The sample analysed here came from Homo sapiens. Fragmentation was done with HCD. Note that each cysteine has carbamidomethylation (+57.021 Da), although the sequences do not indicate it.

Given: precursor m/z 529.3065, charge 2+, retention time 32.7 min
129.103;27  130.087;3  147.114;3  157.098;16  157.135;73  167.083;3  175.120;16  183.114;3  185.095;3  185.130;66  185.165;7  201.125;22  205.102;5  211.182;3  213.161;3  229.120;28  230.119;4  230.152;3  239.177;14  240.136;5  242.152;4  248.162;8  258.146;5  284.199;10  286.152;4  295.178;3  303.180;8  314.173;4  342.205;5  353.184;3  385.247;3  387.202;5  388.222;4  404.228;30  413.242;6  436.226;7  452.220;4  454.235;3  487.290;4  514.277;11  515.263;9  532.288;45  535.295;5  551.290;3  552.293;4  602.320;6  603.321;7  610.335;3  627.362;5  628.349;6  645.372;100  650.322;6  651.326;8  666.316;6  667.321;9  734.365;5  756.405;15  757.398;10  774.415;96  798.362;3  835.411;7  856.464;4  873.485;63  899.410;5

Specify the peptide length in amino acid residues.
9 residues.

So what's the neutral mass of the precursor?
Neutral mass = 2 × (m/z − 1.00728) = 1056.598 Da.

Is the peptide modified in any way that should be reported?
Modifications to report: none.

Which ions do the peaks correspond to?
175.120 is y1 +R, 303.180 is y2 +Q, 404.228 is y3 +T, 532.288 is y4 +Q, 645.372 is y5 +L, 774.415 is y6 +E, 873.485 is y7 +V, 185.130 is b2 +AL, 284.199 is b3 +V, 413.242 is b4 +E, 286.152 is y2-NH3, 387.202 is y3-NH3, 514.277 is y4-H2O, 515.263 is y4-NH3, 627.362 is y5-H2O, 628.349 is y5-NH3, 756.405 is y6-H2O, 856.464 is y7-NH3, 157.135 is a2, 385.247 is a4, 185.165 is internal LV-CO, 201.125 is internal VE-CO, 213.161 is internal LV, 229.120 is internal VE, 242.152 is internal LQ, 342.205 is internal LVE

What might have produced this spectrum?
ALVELQTQR (99%)
Further peaks fit a co-eluting peptide: GVTM(+15.99)DVGMTK (2+, m/z 527.75): 147.114 is y1, 157.098 is b2, 248.162 is y2, 258.146 is b3, 436.226 is y4, 535.295 is y5, 650.322 is y6